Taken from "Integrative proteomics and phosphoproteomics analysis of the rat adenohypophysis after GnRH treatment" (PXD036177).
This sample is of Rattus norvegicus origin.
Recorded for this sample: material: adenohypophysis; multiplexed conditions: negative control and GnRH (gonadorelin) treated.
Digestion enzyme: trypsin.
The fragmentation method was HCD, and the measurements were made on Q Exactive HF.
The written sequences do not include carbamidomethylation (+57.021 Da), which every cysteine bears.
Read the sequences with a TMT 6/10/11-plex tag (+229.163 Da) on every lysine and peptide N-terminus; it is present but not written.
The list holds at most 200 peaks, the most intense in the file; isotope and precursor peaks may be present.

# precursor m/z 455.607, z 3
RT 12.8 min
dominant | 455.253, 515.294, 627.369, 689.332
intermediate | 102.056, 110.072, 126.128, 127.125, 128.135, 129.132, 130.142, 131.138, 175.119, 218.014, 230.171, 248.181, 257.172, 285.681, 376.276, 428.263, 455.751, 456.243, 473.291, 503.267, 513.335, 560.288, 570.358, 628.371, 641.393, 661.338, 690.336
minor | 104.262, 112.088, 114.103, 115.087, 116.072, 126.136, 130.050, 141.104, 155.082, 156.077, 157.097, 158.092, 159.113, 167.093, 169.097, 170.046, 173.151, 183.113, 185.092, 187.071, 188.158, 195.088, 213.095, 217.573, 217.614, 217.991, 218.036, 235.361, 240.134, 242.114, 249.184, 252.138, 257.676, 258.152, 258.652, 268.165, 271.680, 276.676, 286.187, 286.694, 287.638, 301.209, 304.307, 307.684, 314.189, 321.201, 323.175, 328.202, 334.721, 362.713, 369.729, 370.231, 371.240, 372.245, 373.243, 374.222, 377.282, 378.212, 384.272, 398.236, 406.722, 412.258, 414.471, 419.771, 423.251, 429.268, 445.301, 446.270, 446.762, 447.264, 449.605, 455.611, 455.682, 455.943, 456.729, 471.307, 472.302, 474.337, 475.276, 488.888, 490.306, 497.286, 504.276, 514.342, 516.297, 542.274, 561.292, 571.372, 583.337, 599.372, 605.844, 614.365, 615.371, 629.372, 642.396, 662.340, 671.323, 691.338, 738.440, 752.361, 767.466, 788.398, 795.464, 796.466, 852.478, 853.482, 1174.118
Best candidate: AATPGPAGHK 99%
Molecular formula: C55[13C]8H103N15[15N]2O16
Bond coverage: 9 of 9
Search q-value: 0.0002
Protein's organism: Rattus norvegicus
Measured neutral mass: 1363.799 Da
Identified fragments: immonium H 110.072; reporter ion 126.128; reporter ion 126.136; reporter ion 127.125; reporter ion 128.135; reporter ion 129.132; reporter ion 130.142; reporter ion 131.138; intact tag 230.171; y2^2 257.172; y2^2+i 257.676; y3^2 285.681; b1 301.209; y4^2 321.201; y5^2 369.729; y5^2+i 370.231; b2 372.245; y1 376.276; y1+i 377.282; y6^2 398.236; a3 445.301; y7^2 446.762; y7^2+i 447.264; parent-H2O^3 449.605; parent^3 455.611; parent^3+i 455.943; b3 473.291; y8^2 497.286; y2 513.335; y2+i 514.342; y3 570.358; a5 599.372; b5 627.369; b5+i 628.371; b5+2i 629.372; y4 641.393; y4+i 642.396; y5 738.440; a7 767.466; b7 795.464; b7+i 796.466; b8 852.478; b8+i 853.482